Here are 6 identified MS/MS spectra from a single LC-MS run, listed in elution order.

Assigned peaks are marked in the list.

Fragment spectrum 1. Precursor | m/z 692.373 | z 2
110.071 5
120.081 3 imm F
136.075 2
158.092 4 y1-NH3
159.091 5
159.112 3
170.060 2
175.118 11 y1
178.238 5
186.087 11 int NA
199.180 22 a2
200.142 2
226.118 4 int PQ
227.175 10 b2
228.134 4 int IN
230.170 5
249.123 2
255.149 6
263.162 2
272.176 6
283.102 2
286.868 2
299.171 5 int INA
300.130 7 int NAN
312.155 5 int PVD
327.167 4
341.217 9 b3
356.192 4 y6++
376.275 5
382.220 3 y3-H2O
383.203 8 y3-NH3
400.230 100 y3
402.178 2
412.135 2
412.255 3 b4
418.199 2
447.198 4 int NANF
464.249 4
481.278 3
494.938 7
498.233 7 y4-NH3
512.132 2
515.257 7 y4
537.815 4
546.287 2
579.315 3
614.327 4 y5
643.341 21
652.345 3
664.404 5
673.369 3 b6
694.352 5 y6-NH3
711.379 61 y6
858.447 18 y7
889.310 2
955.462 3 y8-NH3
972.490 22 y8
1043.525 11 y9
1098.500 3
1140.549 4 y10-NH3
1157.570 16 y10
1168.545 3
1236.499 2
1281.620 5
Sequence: LINANFPVDPQR (99%)
Intensity explained: 74%
Cleavages seen: 9 of 11
Organism: Felis catus

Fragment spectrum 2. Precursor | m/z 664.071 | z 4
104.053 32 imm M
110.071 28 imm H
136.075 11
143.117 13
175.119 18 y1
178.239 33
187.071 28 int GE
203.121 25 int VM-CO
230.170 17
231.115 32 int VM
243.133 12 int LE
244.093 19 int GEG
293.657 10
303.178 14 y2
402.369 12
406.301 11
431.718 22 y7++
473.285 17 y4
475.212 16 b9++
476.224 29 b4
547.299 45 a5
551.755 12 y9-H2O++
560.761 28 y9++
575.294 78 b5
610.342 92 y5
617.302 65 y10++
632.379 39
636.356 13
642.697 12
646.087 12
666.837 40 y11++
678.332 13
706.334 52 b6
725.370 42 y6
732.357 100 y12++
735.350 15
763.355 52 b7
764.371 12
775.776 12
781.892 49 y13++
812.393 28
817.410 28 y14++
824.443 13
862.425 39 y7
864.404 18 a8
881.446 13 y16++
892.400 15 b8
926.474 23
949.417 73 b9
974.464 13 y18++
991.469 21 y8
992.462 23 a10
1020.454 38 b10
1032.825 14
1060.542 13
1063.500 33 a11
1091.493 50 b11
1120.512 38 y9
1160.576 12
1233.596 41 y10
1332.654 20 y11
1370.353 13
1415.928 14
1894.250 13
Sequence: RDGFVMGEGAAVMVLEEHDHAVQR (99%)
Intensity explained: 79%
Cleavages seen: 19 of 23
Organism: Felis catus

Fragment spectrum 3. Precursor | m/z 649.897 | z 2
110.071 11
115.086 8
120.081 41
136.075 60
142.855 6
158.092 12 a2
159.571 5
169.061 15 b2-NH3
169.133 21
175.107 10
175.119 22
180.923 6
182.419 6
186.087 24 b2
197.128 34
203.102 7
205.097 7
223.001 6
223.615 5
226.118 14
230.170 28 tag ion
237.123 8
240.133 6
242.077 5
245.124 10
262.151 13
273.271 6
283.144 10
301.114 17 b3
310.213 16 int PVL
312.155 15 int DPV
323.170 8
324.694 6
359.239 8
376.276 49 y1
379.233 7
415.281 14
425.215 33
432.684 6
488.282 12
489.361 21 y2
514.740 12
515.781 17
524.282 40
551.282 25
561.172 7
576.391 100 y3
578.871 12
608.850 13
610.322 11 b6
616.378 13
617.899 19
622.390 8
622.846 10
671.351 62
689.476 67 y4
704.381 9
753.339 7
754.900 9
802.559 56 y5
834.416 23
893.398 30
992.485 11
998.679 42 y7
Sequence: NADPVLISLK[+229.1629] (99%)
Intensity explained: 39%
Cleavages seen: 7 of 9

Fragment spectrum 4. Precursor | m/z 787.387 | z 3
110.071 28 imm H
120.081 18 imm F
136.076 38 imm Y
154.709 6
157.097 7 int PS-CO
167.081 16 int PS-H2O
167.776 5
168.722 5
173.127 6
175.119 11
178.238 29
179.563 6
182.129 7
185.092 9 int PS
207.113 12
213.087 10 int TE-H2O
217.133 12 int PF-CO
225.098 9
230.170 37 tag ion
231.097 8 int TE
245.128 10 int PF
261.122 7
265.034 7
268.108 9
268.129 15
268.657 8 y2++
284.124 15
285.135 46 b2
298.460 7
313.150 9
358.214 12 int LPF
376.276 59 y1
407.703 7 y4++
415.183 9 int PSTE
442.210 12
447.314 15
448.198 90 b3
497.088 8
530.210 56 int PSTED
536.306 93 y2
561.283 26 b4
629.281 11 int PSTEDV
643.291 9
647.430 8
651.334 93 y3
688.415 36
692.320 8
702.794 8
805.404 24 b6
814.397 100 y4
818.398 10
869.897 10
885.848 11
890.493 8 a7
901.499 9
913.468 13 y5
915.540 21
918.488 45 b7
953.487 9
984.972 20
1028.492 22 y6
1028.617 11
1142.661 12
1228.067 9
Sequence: FHYLPFLPSTEDVYDC[+57.0215]K[+229.1629] (99%)
Intensity explained: 70%
Cleavages seen: 11 of 16

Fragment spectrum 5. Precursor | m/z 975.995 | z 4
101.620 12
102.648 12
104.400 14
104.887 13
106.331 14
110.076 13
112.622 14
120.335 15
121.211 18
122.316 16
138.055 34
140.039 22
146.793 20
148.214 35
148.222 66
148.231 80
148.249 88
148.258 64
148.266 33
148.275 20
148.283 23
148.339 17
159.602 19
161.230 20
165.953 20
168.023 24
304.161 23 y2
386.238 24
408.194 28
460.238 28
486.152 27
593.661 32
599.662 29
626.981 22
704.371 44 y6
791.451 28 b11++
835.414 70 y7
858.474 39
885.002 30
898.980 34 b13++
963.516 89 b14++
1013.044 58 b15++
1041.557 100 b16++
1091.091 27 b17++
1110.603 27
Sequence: [+229.1629]-LMPLLRQEELENTEVGVQGGAFEGTHMGPFVER via the M+1 peak (85%)
Intensity explained: 32%
Cleavages seen: 9 of 32
Organism: Felis catus

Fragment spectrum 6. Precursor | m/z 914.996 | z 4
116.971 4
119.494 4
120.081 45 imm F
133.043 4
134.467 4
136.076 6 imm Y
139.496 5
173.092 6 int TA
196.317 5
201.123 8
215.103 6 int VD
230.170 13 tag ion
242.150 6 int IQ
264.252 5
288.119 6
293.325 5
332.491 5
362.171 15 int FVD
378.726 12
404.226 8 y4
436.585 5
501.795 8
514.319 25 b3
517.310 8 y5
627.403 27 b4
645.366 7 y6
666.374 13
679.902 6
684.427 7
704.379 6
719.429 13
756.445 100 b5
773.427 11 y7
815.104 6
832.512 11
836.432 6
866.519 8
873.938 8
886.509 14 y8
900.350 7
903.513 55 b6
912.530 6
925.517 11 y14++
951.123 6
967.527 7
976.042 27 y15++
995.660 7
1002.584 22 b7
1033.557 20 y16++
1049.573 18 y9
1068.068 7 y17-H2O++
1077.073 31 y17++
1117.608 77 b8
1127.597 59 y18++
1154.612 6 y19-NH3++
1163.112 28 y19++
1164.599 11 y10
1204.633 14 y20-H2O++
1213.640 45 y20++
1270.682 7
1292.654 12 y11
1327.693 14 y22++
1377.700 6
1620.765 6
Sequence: [+229.1629]-QGVLEFVDITATSDTSK[+229.1629]IQDYLQQLTGAR via the M+1 peak (99%)
Intensity explained: 77%
Cleavages seen: 21 of 28
Organism: Felis catus

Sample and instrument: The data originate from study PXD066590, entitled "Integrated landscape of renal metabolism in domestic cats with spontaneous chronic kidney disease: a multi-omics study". organism=Felis catus. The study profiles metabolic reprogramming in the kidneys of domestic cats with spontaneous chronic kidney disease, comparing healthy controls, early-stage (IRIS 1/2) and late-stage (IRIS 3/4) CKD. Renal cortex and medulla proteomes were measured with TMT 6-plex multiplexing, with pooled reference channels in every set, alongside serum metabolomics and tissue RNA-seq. Digestion enzyme: trypsin. Data acquired on Orbitrap Fusion Lumos.